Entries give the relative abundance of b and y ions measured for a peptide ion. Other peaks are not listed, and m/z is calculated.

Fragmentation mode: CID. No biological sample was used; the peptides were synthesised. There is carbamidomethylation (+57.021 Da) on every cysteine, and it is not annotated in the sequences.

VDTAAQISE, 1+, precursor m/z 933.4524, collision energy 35
Mz 387.187, ab 1, label b4
Mz 458.225, ab 4, label b5
Mz 476.235, ab 6, label y4
Mz 547.272, ab 4, label y5
Mz 586.283, ab 23, label b6
Mz 618.309, ab 1, label y6
Mz 699.367, ab 100, label b7
Mz 719.357, ab 3, label y7
Mz 786.399, ab 34, label b8

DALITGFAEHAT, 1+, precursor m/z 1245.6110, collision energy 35
Mz 457.204, ab 1, label y4
Mz 514.287, ab 1, label b5
Mz 528.241, ab 4, label y5
Mz 675.310, ab 2, label y6
Mz 718.377, ab 4, label b7
Mz 732.331, ab 7, label y7
Mz 789.414, ab 5, label b8
Mz 833.379, ab 10, label y8
Mz 918.457, ab 10, label b9
Mz 946.463, ab 5, label y9
Mz 1055.516, ab 55, label b10
Mz 1059.547, ab 4, label y10
Mz 1126.553, ab 100, label b11
Mz 1130.584, ab 14, label y11

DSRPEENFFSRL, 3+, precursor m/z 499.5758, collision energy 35
Mz 203.066, ab 1, label b2
Mz 228.614, ab 2, label b4^2
Mz 261.655, ab 12, label y4^2
Mz 288.203, ab 2, label y2
Mz 335.190, ab 9, label y5^2
Mz 357.656, ab 6, label b6^2
Mz 359.167, ab 4, label b3
Mz 375.235, ab 51, label y3
Mz 392.211, ab 7, label y6^2
Mz 414.678, ab 23, label b7^2
Mz 456.220, ab 17, label b4
Mz 488.212, ab 100, label b8^2
Mz 522.303, ab 99, label y4
Mz 561.746, ab 15, label b9^2
Mz 569.780, ab 3, label y9^2
Mz 585.263, ab 4, label b5
Mz 605.262, ab 3, label b10^2
Mz 647.831, ab 6, label y10^2
Mz 669.372, ab 14, label y5
Mz 683.313, ab 16, label b11^2
Mz 714.305, ab 9, label b6
Mz 783.415, ab 2, label y6
Mz 828.348, ab 13, label b7
Mz 975.417, ab 5, label b8

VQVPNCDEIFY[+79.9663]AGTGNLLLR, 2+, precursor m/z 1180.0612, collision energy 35
Mz 514.371, ab 1, label y4
Mz 628.414, ab 2, label y5
Mz 685.436, ab 5, label y6
Mz 709.366, ab 2, label y12^2
Mz 786.483, ab 5, label y7
Mz 813.356, ab 2, label b7
Mz 843.505, ab 11, label y8
Mz 914.542, ab 18, label y9
Mz 942.399, ab 2, label b8
Mz 1016.964, ab 100, label y17^2
Mz 1055.483, ab 6, label b9
Mz 1066.498, ab 30, label y18^2
Mz 1130.527, ab 12, label y19^2
Mz 1157.571, ab 14, label y10
Mz 1202.551, ab 1, label b10
Mz 1304.640, ab 17, label y11
Mz 1417.724, ab 7, label y12
Mz 1445.581, ab 8, label b11
Mz 1516.618, ab 6, label b12
Mz 1546.766, ab 3, label y13
Mz 1573.639, ab 2, label b13
Mz 1661.793, ab 3, label y14
Mz 1674.687, ab 1, label b14
Mz 1731.708, ab 3, label b15
Mz 1845.751, ab 2, label b16

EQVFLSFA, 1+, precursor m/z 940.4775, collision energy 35
Mz 324.155, ab 2, label y3
Mz 357.177, ab 2, label b3
Mz 437.239, ab 3, label y4
Mz 504.245, ab 7, label b4
Mz 584.308, ab 16, label y5
Mz 617.329, ab 42, label b5
Mz 683.376, ab 7, label y6
Mz 704.361, ab 44, label b6
Mz 851.430, ab 100, label b7

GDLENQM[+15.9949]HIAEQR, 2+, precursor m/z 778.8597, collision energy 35
Mz 286.140, ab 4, label b3
Mz 303.178, ab 25, label y2
Mz 415.182, ab 3, label b4
Mz 432.220, ab 11, label y3
Mz 450.721, ab 2, label y7^2
Mz 503.257, ab 50, label y4
Mz 514.751, ab 2, label y8^2
Mz 527.735, ab 2, label b9^2
Mz 529.225, ab 2, label b5
Mz 563.253, ab 3, label b10^2
Mz 571.772, ab 16, label y9^2
Mz 616.341, ab 26, label y5
Mz 627.775, ab 7, label b11^2
Mz 636.294, ab 2, label y10^2
Mz 657.284, ab 8, label b6
Mz 691.804, ab 1, label b12^2
Mz 692.836, ab 100, label y11^2
Mz 750.349, ab 2, label y12^2
Mz 753.400, ab 39, label y6
Mz 804.319, ab 5, label b7
Mz 900.436, ab 14, label y7
Mz 941.378, ab 15, label b8
Mz 1028.494, ab 6, label y8
Mz 1054.462, ab 38, label b9
Mz 1125.499, ab 15, label b10
Mz 1142.537, ab 6, label y9
Mz 1254.542, ab 20, label b11
Mz 1382.600, ab 6, label b12

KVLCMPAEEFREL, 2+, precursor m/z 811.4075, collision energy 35
Mz 341.255, ab 2, label b3
Mz 417.246, ab 2, label y3
Mz 495.748, ab 1, label y8^2
Mz 501.285, ab 3, label b4
Mz 561.268, ab 1, label y9^2
Mz 564.314, ab 19, label y4
Mz 632.326, ab 16, label b5
Mz 681.339, ab 6, label b11^2
Mz 693.357, ab 10, label y5
Mz 697.826, ab 2, label y11^2
Mz 729.379, ab 1, label b6
Mz 745.860, ab 11, label b12^2
Mz 747.360, ab 3, label y12^2
Mz 800.416, ab 2, label b7
Mz 822.399, ab 4, label y6
Mz 893.436, ab 4, label y7
Mz 929.458, ab 6, label b8
Mz 990.489, ab 100, label y8
Mz 1058.501, ab 12, label b9
Mz 1121.530, ab 28, label y9
Mz 1205.569, ab 2, label b10
Mz 1281.560, ab 22, label y10
Mz 1394.644, ab 29, label y11
Mz 1493.713, ab 9, label y12

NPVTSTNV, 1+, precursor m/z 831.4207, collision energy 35
Mz 311.171, ab 43, label b3
Mz 333.177, ab 4, label y3
Mz 412.219, ab 63, label b4
Mz 420.209, ab 2, label y4
Mz 499.251, ab 25, label b5
Mz 521.257, ab 72, label y5
Mz 600.299, ab 37, label b6
Mz 620.325, ab 25, label y6
Mz 714.342, ab 100, label b7
Mz 717.378, ab 67, label y7

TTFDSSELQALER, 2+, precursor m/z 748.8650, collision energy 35
Mz 304.162, ab 34, label y2
Mz 350.171, ab 3, label b3
Mz 417.246, ab 42, label y3
Mz 465.198, ab 21, label b4
Mz 473.254, ab 2, label y8^2
Mz 488.283, ab 97, label y4
Mz 516.770, ab 2, label y9^2
Mz 552.230, ab 13, label b5
Mz 574.283, ab 3, label y10^2
Mz 616.341, ab 88, label y5
Mz 639.262, ab 32, label b6
Mz 647.817, ab 100, label y11^2
Mz 698.341, ab 8, label y12^2
Mz 729.425, ab 67, label y6
Mz 768.305, ab 15, label b7
Mz 858.468, ab 38, label y7
Mz 881.389, ab 33, label b8
Mz 945.500, ab 53, label y8
Mz 1009.447, ab 37, label b9
Mz 1032.532, ab 48, label y9
Mz 1080.484, ab 25, label b10
Mz 1147.559, ab 50, label y10
Mz 1193.568, ab 29, label b11
Mz 1294.627, ab 33, label y11
Mz 1322.611, ab 17, label b12